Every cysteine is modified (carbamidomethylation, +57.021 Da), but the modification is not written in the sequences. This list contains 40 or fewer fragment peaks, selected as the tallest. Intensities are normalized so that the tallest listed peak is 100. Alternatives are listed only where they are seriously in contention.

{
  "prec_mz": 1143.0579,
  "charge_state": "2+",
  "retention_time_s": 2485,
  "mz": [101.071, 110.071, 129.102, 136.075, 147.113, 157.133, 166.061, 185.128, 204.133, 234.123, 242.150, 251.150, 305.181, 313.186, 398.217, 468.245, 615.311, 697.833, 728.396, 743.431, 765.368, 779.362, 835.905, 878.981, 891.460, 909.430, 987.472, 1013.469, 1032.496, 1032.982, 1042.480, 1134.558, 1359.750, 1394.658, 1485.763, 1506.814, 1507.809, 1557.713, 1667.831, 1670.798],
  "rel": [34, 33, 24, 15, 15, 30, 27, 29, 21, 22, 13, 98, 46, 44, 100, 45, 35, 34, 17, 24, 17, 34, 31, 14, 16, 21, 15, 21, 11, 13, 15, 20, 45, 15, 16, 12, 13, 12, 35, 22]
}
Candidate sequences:
1) AIQWGEDGRPFHYLFYTGK	almost certain
Formula: C109H149N27O28
Calculated mass: 2284.1065 Da
Precursor mass error: -2.3 ppm
Bond coverage: 11 of 18
Species: Homo sapiens
Annotated peaks:
147.113	y1
204.133	y2
305.181	y3
468.245	y4
615.311	y5
728.396	y6
891.460	y7
1485.763	y12
185.128	b2
313.186	b3
1013.469	b9
1394.658	b12
697.833	b12^2
1557.713	b13
779.362	b13^2
1670.798	b14
835.905	b14^2
909.430	b15^2
129.102	y1-H2O
1042.480	y17-NH3^2
1032.496	b17-H2O^2
1032.982	b17-NH3^2
157.133	a2
242.150	int(IQ)
101.071	immonium Q
110.071	immonium H
136.075	immonium Y

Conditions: Species sampled: Homo sapiens. MS2 fragmentation method: HCD.